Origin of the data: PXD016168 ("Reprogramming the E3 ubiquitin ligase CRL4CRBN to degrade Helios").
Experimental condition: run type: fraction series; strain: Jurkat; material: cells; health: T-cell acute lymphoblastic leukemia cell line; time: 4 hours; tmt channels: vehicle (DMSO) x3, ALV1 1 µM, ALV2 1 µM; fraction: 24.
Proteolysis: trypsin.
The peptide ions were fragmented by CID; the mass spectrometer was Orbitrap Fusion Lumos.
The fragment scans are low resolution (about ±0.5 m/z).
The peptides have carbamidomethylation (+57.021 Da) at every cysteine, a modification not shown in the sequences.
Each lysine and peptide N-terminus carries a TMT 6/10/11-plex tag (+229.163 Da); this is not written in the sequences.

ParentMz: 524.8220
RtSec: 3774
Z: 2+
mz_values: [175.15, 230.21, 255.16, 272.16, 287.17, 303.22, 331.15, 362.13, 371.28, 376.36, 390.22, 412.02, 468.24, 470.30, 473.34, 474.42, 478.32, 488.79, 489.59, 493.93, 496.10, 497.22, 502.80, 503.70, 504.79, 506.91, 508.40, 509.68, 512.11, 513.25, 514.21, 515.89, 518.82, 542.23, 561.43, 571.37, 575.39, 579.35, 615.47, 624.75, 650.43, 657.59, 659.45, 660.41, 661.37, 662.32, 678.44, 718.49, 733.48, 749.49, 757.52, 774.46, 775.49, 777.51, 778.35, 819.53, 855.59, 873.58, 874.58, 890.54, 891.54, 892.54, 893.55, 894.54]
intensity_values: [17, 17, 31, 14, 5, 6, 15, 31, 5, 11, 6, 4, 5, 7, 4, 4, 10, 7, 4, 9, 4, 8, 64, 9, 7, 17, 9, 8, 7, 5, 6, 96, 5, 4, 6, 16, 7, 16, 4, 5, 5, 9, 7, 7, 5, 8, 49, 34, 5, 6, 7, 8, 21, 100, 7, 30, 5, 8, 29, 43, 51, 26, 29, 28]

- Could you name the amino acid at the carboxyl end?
  R, arginine.

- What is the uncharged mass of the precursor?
  1047.629 Da, from (m/z − 1.00728) × 2.

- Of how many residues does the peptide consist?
  A total of 7 residues.

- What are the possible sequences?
  TFTVVPR
Confidence: 0.99

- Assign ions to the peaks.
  {"y1": 175.15, "y2-NH3": 255.16, "y2": 272.16, "a1": 303.22, "b1": 331.15, "y3": 371.28, "y4": 470.30, "b2": 478.32, "prec-H2O++": 515.89, "b3-H2O": 561.43, "y5": 571.37, "b3": 579.35, "a4": 650.43, "b4": 678.44, "y6": 718.49, "a5": 749.49, "b5": 777.51, "b5 13C": 778.35, "b6": 874.58}

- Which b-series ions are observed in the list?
  b1, b2, b3, b4, b5 and b6.